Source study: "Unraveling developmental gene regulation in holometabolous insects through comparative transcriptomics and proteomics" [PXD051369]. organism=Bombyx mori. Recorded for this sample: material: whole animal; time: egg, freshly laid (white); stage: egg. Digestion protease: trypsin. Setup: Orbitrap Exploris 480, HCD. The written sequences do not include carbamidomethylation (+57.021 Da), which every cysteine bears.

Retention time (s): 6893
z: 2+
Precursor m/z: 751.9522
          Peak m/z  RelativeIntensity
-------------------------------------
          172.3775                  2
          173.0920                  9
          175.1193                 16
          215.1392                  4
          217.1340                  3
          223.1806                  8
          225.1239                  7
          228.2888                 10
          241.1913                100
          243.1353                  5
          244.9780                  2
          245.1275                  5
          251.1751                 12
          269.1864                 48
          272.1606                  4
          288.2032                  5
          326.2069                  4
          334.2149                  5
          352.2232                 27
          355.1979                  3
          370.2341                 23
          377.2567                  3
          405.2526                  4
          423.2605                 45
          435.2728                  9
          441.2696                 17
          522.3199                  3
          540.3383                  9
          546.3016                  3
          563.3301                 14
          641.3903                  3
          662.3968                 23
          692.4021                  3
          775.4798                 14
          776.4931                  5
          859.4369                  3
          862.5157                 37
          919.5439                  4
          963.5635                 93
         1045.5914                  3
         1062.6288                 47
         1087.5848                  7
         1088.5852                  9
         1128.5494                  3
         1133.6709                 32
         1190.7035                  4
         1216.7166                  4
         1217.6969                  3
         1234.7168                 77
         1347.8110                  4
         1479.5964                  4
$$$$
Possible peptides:
1. [+42.0106]-LITAVTSLVQFLR [likely, 65%]
Ion assignments: y1 at 175.12, y2 at 288.20, y3 at 435.27, y4 at 563.33, y5 at 662.40, y6 at 775.48, y7 at 862.52, y8 at 963.56, y9 at 1062.63, y10 at 1133.67, y11 at 1234.72, y12 at 1347.81, b2 at 269.19, b3 at 370.23, b4 at 441.27, b5 at 540.34, b6 at 641.39, y4-NH3 at 546.30, y11-H2O at 1216.72, y11-NH3 at 1217.70, b2-H2O at 251.18, b3-H2O at 352.22, b4-H2O at 423.26, a2 at 241.19, internal TA at 173.09, internal IT at 215.14, internal TAV at 272.16